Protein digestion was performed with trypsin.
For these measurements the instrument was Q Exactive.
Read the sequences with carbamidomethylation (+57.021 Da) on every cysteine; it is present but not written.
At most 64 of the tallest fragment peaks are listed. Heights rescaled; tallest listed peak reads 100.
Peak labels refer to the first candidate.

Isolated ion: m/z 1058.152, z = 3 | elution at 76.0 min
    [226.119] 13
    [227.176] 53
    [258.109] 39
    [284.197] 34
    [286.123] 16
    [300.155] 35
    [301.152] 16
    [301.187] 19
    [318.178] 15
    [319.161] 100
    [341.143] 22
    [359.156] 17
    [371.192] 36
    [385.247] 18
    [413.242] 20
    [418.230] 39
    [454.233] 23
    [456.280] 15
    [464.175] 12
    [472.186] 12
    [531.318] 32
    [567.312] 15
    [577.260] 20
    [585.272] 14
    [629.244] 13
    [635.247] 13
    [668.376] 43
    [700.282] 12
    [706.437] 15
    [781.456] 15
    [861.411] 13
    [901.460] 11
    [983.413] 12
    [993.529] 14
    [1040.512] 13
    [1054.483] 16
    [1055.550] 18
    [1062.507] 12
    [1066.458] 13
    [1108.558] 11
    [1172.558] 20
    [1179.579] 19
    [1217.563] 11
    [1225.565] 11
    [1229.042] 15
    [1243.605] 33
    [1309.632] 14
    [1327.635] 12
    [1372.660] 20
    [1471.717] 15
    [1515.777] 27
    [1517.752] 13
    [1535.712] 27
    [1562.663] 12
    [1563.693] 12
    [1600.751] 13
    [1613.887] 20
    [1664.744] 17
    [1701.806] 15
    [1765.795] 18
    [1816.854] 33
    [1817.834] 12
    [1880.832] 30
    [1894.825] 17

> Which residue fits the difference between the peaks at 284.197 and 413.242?
The gap comes to 129.045. The residue that fits is glutamate (E), residue mass 129.043.

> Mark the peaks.
319.16 is y3 +N(deam)GK | 418.23 is y4 +V | 531.32 is y5 +L | 668.38 is y6 +H | 781.46 is y7 +L | 1172.56 is y10 +DM(ox)E | 1243.61 is y11 +A | 1372.66 is y12 +E | 1535.71 is y13 +Y | 1664.74 is y14 +E | 1765.80 is y15 +T | 1880.83 is y16 +D | 1054.48 is y18^2+ +NI | 1229.04 is y21^2+ +YAD | 227.18 is b2 +IL | 284.20 is b3 +G | 413.24 is b4 +E | 301.15 is y3-18 | 1040.51 is y9-17 | 1108.56 is y10-64 | 1225.57 is y11-18 | 1471.72 is y13-64 | 1600.75 is y14-64 | 1701.81 is y15-64 | 567.31 is b6-18 | 861.41 is b8-18 | 385.25 is a4 | 258.11 is internal-GEA | 300.16 is internal-LGE | 359.16 is internal-GEAT | 371.19 is internal-LGEA | 464.18 is internal-YADN

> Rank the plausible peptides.
ILGEATMYADNIDTEYEADM(ox)ELHLVN(deam)GK [good, 90%]

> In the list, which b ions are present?
b2, b3 and b4.

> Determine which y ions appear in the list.
y3, y4, y5, y6, y7, y10, y11, y12, y13, y14, y15, y16, y18 and y21.